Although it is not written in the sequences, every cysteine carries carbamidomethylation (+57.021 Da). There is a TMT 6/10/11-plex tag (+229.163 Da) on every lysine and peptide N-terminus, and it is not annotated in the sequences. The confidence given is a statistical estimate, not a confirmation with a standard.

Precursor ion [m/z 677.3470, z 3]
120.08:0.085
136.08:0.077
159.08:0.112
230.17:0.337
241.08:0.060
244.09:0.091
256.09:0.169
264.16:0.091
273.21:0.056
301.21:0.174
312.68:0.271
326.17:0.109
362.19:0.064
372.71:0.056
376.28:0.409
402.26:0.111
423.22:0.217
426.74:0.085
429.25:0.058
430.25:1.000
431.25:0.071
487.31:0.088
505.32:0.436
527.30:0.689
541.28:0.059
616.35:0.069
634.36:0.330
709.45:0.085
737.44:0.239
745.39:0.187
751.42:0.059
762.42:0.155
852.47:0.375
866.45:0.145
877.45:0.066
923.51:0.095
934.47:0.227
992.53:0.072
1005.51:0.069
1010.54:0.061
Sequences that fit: {"TVPPLDPRAAS[Phospho]ALCPR": 0.90}
Mods: phosphorylation on S11
Cleavages seen: 7 of 15
Order not shown by the fragments: T1-V2, P7-S11, L13-R16
Interpreted peaks: b3^2+ or y4-H2O^2+ at 264.16; y4^2+ at 273.21; b4^2+ at 312.68; a2 at 402.26; b6^2+ at 426.74; b2 at 430.25; b2 iso1 at 431.25; b3 at 527.30; y5 at 616.35; a5 at 709.45; b5 at 737.44; b13-H3PO4^2+ at 751.42; b6 at 852.47

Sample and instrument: The sample under study is from Mus musculus. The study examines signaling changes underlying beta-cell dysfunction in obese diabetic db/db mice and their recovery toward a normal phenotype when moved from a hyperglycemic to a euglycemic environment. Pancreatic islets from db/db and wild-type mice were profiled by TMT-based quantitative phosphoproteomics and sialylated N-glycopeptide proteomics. The sample: strain: C57BL/6J; material: pancreatic islets. The fragment scans are low resolution (about ±0.5 m/z).